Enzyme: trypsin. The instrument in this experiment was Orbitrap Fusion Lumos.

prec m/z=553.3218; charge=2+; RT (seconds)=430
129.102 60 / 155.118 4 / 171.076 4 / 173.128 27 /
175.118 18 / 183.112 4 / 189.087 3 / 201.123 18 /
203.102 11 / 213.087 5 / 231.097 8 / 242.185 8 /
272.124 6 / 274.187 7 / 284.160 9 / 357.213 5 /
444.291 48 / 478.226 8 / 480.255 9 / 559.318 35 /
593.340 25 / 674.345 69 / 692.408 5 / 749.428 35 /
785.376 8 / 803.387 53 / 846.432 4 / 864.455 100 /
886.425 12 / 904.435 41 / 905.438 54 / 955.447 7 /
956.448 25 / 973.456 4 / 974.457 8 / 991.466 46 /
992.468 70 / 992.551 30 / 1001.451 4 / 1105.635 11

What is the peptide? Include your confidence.
LKDGVLAYAR
P(correct): 99%

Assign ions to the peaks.
175.118  y1
480.255  y4
593.340  y5
692.408  y6
749.428  y7
864.455  y8
992.551  y9
242.185  b2
357.213  b3
1105.635  prec
272.124  int. DGV

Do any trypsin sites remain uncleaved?
1, located after K2.

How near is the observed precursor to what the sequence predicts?
Calculated m/z 553.3218 implies an error of -0.1 ppm.

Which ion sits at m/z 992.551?
m/z 992.551 represents y9, namely the last 9 residues (KDGVLAYAR), charge 1+.

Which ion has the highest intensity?
m/z 864.455 is assigned as y8, that is, the last 8 residues (DGVLAYAR), charge 1+.